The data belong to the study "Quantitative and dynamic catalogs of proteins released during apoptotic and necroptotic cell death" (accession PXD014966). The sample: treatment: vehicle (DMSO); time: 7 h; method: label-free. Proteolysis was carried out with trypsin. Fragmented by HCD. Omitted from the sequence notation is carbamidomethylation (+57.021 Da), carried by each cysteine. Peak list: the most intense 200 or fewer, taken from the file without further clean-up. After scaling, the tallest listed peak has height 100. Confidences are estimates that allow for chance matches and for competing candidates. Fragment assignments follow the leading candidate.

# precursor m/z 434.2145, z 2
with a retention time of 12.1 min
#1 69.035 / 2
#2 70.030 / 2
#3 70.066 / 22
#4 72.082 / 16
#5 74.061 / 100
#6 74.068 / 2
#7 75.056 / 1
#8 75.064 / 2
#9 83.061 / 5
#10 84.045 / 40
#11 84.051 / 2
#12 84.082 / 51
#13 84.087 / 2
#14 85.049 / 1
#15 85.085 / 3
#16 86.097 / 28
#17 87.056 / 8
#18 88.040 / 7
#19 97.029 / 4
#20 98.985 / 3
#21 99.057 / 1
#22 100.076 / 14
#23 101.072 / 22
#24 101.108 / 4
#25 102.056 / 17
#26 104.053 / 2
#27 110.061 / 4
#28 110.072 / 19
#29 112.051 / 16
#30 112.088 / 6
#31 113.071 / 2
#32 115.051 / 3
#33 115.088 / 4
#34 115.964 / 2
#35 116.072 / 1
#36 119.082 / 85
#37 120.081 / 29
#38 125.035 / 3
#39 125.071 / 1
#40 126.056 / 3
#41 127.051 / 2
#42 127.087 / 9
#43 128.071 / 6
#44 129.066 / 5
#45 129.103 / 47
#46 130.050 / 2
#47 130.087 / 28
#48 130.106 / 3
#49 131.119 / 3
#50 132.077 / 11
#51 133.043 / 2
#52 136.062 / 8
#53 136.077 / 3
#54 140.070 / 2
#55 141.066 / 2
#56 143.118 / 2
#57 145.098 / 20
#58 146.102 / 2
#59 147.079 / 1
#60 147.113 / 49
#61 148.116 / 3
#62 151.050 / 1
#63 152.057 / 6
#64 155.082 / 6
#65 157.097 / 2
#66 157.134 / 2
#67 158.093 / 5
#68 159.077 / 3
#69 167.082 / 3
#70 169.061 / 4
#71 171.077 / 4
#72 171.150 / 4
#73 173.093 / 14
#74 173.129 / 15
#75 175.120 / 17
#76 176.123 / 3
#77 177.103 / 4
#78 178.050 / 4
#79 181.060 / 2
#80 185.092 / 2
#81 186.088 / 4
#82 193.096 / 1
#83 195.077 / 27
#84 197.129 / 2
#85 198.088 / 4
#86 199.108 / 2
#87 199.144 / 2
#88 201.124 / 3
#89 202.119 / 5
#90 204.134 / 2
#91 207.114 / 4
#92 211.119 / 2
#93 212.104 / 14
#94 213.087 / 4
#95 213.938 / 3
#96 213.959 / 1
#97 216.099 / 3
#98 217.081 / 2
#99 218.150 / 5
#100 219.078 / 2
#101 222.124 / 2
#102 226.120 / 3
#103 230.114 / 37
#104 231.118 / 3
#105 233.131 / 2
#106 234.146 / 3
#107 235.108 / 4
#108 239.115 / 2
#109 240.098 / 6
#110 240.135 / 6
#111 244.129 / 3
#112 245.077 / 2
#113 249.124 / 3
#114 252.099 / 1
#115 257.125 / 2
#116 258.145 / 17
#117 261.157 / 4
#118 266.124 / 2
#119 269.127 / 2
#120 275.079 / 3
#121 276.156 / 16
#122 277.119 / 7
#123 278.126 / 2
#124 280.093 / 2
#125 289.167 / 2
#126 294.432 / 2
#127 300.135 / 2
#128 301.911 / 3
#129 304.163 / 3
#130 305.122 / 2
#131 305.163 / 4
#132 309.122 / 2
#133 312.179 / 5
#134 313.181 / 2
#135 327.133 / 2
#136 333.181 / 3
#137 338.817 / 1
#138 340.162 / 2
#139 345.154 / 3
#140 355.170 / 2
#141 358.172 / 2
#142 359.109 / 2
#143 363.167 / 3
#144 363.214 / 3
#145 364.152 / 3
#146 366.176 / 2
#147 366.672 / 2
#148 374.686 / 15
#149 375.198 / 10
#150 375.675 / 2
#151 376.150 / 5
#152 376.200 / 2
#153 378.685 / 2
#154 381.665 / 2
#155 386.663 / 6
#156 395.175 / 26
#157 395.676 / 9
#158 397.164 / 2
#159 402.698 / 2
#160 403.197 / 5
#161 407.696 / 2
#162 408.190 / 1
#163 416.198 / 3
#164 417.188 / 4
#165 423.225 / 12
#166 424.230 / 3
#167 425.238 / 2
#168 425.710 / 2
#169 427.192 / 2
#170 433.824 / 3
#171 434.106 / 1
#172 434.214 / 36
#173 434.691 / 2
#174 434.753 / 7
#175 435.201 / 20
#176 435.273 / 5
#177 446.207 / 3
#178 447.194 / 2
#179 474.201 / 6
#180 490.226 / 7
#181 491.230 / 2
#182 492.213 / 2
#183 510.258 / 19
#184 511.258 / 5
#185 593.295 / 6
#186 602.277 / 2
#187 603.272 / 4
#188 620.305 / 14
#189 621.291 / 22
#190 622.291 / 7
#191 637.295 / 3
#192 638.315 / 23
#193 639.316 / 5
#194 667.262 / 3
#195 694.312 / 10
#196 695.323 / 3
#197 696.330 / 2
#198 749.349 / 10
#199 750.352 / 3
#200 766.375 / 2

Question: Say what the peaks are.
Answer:
y1 +K: 147.113
y2 +E: 276.156
y3 +F: 423.225
y4 +S: 510.258
y5 +Q: 638.315
y6 +Q: 766.375
b2 +TQ: 230.114
b3 +Q: 358.172
y1-18: 129.103
y1-17: 130.087
y2-18: 258.145
y5-18: 620.305
y5-17: 621.291
y6-17: 749.349
y6-18^2+: 374.686
b2-18: 212.104
b2-17: 213.087
b3-18: 340.162
b4-18: 427.192
a1: 74.061
a2: 202.119
precursor^2+: 434.214
int QSF: 363.167
int SFE: 364.152
int QQSF: 491.230
int QSFE: 492.213
imm E-18: 84.045
imm K-17: 84.082
imm Q: 101.072
imm K: 101.108
imm E: 102.056
imm F: 120.081
a1 M+1: 75.064
imm K-17 M+1: 85.085
y1-18 M+1: 130.106
y1 M+1: 148.116
b2 M+1: 231.118
y3 M+1: 424.230
y4 M+1: 511.258
y5-17 M+1: 622.291
y5 M+1: 639.316
y6-17 M+1: 750.352

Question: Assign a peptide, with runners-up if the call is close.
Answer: TQQSFEK (confidence 0.99)

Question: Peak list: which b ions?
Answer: b2 and b3.

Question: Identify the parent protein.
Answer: Ubiquitin-associated protein 2-like (UBAP2L, Q14157), residues 989 to 995.

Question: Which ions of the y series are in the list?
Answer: y1, y2, y3, y4, y5 and y6.